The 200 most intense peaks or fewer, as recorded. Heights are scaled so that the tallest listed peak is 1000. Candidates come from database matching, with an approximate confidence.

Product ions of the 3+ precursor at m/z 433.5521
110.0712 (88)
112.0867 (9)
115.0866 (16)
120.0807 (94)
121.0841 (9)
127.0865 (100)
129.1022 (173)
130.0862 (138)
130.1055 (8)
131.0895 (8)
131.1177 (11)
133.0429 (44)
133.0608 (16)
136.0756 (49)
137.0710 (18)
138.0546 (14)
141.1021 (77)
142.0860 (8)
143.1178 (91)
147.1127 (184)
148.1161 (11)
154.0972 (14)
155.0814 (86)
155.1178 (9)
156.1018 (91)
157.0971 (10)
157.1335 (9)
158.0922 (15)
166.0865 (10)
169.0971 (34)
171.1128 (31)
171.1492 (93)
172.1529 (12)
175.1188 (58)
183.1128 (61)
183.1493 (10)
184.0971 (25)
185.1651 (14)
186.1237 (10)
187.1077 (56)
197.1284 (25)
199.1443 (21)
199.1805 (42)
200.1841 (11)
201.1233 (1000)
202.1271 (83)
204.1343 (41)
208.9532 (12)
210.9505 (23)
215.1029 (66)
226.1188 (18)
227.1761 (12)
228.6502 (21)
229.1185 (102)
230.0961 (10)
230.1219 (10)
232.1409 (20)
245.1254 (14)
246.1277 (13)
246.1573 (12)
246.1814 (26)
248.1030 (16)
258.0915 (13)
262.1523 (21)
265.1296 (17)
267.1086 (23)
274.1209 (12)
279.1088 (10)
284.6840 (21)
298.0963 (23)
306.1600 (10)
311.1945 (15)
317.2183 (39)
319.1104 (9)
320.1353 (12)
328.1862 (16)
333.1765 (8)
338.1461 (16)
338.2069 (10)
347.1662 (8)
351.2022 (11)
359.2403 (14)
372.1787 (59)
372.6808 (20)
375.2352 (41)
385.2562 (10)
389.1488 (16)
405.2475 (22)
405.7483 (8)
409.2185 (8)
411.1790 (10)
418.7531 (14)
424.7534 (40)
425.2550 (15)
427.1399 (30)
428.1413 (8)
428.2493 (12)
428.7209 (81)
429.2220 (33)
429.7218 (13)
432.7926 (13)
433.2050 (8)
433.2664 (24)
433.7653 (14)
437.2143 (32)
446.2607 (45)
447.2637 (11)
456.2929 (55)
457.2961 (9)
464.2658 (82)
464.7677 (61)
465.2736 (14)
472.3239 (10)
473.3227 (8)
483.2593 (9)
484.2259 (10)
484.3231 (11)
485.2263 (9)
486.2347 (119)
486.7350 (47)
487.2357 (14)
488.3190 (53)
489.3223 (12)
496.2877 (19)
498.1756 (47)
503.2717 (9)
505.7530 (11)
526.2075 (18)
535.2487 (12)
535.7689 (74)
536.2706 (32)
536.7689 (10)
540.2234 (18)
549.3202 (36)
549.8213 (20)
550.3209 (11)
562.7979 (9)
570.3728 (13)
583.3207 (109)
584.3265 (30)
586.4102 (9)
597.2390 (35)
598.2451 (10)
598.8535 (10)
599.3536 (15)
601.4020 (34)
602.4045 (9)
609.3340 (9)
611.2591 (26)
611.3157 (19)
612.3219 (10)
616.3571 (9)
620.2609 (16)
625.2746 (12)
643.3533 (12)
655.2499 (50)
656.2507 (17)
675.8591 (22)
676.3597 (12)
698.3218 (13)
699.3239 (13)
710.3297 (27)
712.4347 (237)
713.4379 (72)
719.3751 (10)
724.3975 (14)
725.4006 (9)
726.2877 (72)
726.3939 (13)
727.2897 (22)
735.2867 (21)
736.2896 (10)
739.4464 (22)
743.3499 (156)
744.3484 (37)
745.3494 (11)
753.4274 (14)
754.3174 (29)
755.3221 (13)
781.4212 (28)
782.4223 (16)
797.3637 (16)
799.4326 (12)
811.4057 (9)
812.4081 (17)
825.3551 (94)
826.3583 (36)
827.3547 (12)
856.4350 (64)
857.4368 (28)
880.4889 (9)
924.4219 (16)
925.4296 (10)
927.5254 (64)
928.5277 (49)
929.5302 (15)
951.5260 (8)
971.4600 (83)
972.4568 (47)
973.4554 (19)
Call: DIVDLC(+57.02)HEAVK (prob. 0.99)
PTMs: carbamidomethylation on C6
Elemental formula: C55H91N15O19S
Calculated mass: 1297.6336 Da
Explained intensity: 51%
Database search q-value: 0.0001
Stretches of unproven order: D1-I2
Labelled peaks: 110.07 [imm(H)], 129.10 [y(1)-H2O], 130.09 [y(1)-NH3], 130.11 [y(1)-H2O iso1], 131.09 [y(1)-NH3 iso1], 133.04 [imm(C(cam))], 143.12 [int AV-CO], 147.11 [y(1)], 148.12 [y(1) iso1], 171.11 [int AV], 187.11 [int VD-CO], 201.12 [a(2)], 202.13 [a(2) iso1], 215.10 [int VD], 229.12 [b(2)], 230.12 [b(2) iso1], 246.13 [int LC(+57.02)-CO], 246.18 [y(2)], 267.11 [int HE], 274.12 [int LC(+57.02)], 298.10 [int C(+57.02)H], 317.22 [y(3)], 320.14 [int HEA-H2O], 328.19 [b(3)], 338.15 [int HEA], 372.18 [y(6)^2], 372.68 [y(6)^2 iso1], 389.15 [int DLC(+57.02)], 411.18 [int LC(+57.02)H], 427.14 [int C(+57.02)HE], 428.14 [int C(+57.02)HE iso1], 428.25 [y(4)-H2O], 428.72 [y(7)^2], 429.22 [y(7)^2 iso1], 429.72 [y(7)^2 iso2], 437.21 [int HEAV], 446.26 [y(4)], 447.26 [y(4) iso1], 486.23 [y(8)^2], 486.74 [y(8)^2 iso1], 487.24 [y(8)^2 iso2], 498.18 [int C(+57.02)HEA], 526.21 [int DLC(+57.02)H], 535.77 [y(9)^2], 536.27 [y(9)^2 iso1], 536.77 [y(9)^2 iso2], 540.22 [int LC(+57.02)HE], 583.32 [y(5)], 584.33 [y(5) iso1], 698.32 [b(6)-H2O], 743.35 [y(6)], 744.35 [y(6) iso1], 745.35 [y(6) iso2], 856.44 [y(7)], 857.44 [y(7) iso1], 971.46 [y(8)], 972.46 [y(8) iso1], 973.46 [y(8) iso2]

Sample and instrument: Organism of origin: Dehalobacter restrictus. Enzymatic digestion was performed using trypsin. Fragmentation was carried out by HCD, with Orbitrap Exploris 480 as the instrument.